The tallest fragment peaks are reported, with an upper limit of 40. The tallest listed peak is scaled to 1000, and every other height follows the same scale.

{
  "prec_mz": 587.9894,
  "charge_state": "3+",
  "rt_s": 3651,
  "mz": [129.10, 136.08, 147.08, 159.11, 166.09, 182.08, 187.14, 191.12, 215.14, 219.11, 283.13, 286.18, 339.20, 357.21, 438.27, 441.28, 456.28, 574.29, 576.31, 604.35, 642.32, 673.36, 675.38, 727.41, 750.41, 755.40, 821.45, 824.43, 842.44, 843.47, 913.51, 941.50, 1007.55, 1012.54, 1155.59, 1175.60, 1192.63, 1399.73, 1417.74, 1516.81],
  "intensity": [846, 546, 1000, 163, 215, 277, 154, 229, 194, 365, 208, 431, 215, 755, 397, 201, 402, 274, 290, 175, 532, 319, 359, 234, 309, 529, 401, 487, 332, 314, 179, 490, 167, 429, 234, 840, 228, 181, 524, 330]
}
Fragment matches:
147.08 y2 +GA
750.41 y7
821.45 y8 +A
1007.55 y10 +SV
642.32 b5
755.40 b6 +L
842.44 b7 +S
941.50 b8 +V
1012.54 b9 +A
1175.60 b10 +Y
1417.74 b12 +KN
1516.81 b13 +V
824.43 b7-H2O
1399.73 b12-H2O
727.41 a6
913.51 a8
441.28 int KNVV
136.08 immonium Y
Assignment: EERNLLSVAYKNVVGA 99%
Modifications: none
Elemental formula: C77H128N22O25
Error: +2.4 ppm
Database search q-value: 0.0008
Observed mass: 1760.946 Da
Stretches of unproven order: E1-L5, K11-N12, G15-A16

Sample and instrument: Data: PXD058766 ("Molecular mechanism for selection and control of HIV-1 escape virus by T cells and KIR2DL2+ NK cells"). The study's record names Homo sapiens and Human immunodeficiency virus 1. Enzyme field: none; sample not digested. Run on Q Exactive HF.